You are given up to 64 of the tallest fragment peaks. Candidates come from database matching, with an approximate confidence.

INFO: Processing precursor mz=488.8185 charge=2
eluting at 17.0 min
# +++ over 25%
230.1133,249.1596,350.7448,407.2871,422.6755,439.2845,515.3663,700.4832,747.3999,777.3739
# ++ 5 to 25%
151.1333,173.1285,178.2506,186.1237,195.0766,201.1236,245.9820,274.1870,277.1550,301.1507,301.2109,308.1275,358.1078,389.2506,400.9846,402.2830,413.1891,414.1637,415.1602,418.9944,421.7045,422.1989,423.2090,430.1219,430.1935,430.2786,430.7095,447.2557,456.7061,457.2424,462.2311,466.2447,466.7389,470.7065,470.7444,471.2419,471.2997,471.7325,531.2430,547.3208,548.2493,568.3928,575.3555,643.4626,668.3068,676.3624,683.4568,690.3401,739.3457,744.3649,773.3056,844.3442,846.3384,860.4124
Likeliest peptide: YLGKIKRV 99%
Intensity explained: 28% | Organism: Homo sapiens | Order not shown by the fragments: none
Peaks accounted for:
  274.1870 y2
  402.2830 y3
  515.3663 y4
  643.4626 y5
  700.4832 y6
  350.7448 y6(2+)
  407.2871 y7(2+)
  277.1550 b2
  575.3555 b5
  430.2786 b7(2+)
  683.4568 y6-NH3
  249.1596 a2
Probable second peptide in the scan: SLSNESNKV, charge 2, m/z 489.25; its peaks: b2 201.1236, y4 447.2557, b5 531.2430, y6 690.3401, y7 777.3739, b8 860.4124

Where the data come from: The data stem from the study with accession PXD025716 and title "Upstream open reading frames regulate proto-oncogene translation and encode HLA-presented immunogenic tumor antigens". Derived from Homo sapiens. Sample conditions: material: CD34-enriched hematopoietic progenitor cells from mobilized blood; clinical group: benign (no hematological malignancy); extract: HLA class I peptides (W6/32 immunoaffinity); method: nano-LC-MS/MS, Orbitrap Fusion Lumos, CID, positive. The experiment did not involve protease digestion of the sample. The data were collected using CID fragmentation.